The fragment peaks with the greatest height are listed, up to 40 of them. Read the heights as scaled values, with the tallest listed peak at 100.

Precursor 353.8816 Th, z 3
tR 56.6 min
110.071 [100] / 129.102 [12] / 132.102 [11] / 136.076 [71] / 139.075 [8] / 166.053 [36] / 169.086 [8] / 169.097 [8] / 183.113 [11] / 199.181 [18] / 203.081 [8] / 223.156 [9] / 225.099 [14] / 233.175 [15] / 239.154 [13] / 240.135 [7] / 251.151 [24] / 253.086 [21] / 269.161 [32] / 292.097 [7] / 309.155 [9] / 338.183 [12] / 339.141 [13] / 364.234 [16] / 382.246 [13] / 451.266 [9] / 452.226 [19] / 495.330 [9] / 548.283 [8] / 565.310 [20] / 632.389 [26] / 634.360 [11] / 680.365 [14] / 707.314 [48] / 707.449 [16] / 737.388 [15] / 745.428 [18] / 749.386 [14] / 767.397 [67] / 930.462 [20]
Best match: LLNSHILHL - tentative or KGHLEIIHL - speculative or HNSLLLLHL - speculative
More than one sequence is compatible with the scan.
Measured neutral mass: 1058.623 Da
Fragment assignments (first sequence):
* 132.10 = y(1)
* 269.16 = y(2)
* 382.25 = y(3)
* 495.33 = y(4)
* 632.39 = y(5)
* 565.31 = b(5)
* 251.15 = y(2)-H2O
* 364.23 = y(3)-H2O
* 548.28 = b(5)-NH3
* 199.18 = a(2)
* 338.18 = SHI internal
* 339.14 = NSH internal
* 451.27 = SHIL internal
* 452.23 = LNSH internal
* 110.07 = Imm-H

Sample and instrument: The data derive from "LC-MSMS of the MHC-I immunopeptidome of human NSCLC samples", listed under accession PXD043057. The biological source of the sample is Homo sapiens. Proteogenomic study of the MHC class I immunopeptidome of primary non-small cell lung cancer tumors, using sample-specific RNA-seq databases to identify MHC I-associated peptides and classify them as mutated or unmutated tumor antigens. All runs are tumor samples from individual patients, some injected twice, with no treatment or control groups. Conditions of this sample: material: lung tumor tissue; clinical group: non-small cell lung carcinoma; extract: MHC class I immunoprecipitation (W6/32), eluted peptides. Protease digestion: not performed. What were the spectra measured on? orbitrap.